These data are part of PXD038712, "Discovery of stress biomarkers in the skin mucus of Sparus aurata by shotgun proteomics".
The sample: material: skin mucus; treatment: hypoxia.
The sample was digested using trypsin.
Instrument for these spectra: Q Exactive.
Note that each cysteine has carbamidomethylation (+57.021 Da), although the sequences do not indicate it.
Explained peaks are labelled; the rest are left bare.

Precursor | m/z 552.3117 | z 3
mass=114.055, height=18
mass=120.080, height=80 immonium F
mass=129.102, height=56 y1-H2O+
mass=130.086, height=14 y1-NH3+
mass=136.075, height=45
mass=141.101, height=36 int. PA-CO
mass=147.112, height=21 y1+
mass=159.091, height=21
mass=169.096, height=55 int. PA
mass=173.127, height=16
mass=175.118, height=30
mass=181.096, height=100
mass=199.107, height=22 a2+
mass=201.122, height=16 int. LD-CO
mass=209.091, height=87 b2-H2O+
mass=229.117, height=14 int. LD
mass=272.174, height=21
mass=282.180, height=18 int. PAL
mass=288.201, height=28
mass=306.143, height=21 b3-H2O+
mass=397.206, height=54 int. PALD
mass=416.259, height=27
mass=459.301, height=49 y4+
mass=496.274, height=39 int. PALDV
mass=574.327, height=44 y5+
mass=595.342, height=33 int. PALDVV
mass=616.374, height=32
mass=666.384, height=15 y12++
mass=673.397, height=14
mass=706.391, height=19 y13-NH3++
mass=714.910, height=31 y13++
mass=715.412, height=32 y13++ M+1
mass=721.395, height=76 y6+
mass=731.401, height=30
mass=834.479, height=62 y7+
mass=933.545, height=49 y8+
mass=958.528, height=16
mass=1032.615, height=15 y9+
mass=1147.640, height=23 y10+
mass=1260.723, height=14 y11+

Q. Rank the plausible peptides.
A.
  EPPALDVVIFDGVRK (very high, 99%)

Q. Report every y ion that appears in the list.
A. y1, y4, y5, y6, y7, y8, y9, y10, y11, y12 and y13.